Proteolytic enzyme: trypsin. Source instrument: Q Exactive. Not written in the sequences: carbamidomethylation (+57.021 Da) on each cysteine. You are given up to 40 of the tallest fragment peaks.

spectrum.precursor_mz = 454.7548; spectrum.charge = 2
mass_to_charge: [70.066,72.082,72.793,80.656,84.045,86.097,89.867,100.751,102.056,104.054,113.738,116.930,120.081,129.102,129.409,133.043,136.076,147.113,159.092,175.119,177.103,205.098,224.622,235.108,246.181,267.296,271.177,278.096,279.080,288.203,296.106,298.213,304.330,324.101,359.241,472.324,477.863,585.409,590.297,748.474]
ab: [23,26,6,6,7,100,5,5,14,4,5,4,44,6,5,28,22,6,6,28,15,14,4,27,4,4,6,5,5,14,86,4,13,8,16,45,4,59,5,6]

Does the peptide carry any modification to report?
Nope.

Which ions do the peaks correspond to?
86.097 -> imm. L/I, 133.043 -> a1, 136.076 -> imm. Y, 175.119 -> y1, 271.177 -> y2-NH3, 288.203 -> y2, 296.106 -> a2, 298.213 -> internal ILA, 324.101 -> b2, 359.241 -> y3, 472.324 -> y4, 585.409 -> y5, 748.474 -> y6

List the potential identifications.
CYILALR (99%)

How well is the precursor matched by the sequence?
Taking 454.7548 as the calculated m/z, the error equals +0.1 ppm.

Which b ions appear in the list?
b2.

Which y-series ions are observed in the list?
y1, y2, y3, y4, y5 and y6.